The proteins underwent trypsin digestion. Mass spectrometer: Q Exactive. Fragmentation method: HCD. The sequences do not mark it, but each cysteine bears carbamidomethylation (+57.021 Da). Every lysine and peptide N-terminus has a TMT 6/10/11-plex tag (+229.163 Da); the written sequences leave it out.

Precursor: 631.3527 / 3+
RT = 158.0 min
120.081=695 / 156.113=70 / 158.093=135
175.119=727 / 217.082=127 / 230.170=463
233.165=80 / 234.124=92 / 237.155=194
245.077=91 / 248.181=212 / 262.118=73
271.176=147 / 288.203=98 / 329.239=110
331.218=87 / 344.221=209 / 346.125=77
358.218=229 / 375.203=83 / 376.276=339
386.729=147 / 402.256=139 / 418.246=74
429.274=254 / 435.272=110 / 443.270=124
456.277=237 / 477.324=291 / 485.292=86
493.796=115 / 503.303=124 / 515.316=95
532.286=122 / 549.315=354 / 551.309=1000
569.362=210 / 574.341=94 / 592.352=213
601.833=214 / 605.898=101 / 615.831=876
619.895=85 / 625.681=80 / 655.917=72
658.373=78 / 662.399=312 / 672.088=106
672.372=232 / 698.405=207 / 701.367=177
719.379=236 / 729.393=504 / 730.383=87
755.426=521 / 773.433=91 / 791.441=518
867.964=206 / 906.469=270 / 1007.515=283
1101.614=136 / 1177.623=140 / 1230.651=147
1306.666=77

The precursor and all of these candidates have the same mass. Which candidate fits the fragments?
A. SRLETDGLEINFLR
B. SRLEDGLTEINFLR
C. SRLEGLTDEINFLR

Answer: C (SRLEGLTDEINFLR).

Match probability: 99%
What each peak is: immonium F 120.08 | y1-NH3 158.09 | y1 175.12 | internal TD 217.08 | intact tag 230.17 | internal NF-CO 234.12 | b2^2 237.16 | internal DE 245.08 | internal NF 262.12 | y2-NH3 271.18 | y2 288.20 | internal TDE 346.13 | b4^2 358.22 | internal INF 375.20 | b5^2 386.73 | y3-NH3 418.25 | y3 435.27 | b6^2 443.27 | b2-NH3 456.28 | b7^2 493.80 | y4-NH3 532.29 | y4 549.32 | b8^2 551.31 | b3-NH3 569.36 | b9^2 615.83 | precursor-NH3^3 625.68 | y5 662.40 | b10^2 672.37 | b4-NH3 698.41 | y12-H2O^2 701.37 | b11^2 729.39 | b5-NH3 755.43 | y6-H2O 773.43 | y6 791.44 | y7 906.47 | y8 1007.52 | b8 1101.61 | y10 1177.62 | b9 1230.65 | y11 1306.67